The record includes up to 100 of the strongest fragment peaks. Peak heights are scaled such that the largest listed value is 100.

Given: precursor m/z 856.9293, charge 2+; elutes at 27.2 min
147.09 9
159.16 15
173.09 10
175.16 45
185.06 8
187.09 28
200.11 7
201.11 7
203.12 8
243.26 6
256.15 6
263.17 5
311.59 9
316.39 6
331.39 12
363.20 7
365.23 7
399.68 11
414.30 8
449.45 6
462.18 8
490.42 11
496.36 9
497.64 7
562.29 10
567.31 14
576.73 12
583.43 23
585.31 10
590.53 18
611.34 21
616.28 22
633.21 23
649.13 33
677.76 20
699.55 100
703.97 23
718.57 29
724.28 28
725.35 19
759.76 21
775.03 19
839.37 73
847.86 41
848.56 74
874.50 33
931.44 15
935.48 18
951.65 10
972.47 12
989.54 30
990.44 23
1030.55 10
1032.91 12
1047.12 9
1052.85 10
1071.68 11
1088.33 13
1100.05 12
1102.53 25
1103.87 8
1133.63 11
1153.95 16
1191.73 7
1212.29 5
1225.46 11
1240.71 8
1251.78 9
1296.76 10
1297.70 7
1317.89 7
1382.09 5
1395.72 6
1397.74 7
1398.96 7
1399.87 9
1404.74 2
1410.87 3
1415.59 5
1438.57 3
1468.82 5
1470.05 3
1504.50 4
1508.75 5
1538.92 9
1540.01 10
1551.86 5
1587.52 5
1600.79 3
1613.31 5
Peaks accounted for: 175.16 y1, 874.50 y7, 989.54 y8, 1102.53 y9, 1296.76 y11, 649.13 y11^2+, 1397.74 y12, 699.55 y12^2+, 187.09 b2, 611.34 b6, 724.28 b7, 839.37 b8, 1410.87 b13, 1538.92 b14, 972.47 y8-NH3, 1508.75 y13-H2O, 159.16 a2, 847.86 prec-H2O^2+, 990.44 y8 M+1, 1297.70 y11 M+1, 1540.01 b14 M+1
Putative peptide: SVETGHLDGVFMHKR (99%)
PTMs: none | Chemical formula: C74H117N23O22S | Precursor neutral mass: 1711.844 Da | Order not shown by the fragments: S1-V2, G5-H6, G9-H13

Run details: Sample from Mus musculus. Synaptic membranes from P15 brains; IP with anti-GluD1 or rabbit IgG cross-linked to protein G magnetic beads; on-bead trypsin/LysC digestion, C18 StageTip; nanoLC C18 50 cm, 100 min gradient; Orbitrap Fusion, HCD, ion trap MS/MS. Conditions of this sample: strain: Swiss; material: brain synaptic membrane fraction; time: postnatal day 15; extract: immunoprecipitation, on-bead tryptic digest. The digestion used trypsin. Instrument = Orbitrap Fusion Lumos; fragmentation = HCD. Expect fragment mass errors of up to 0.5 m/z.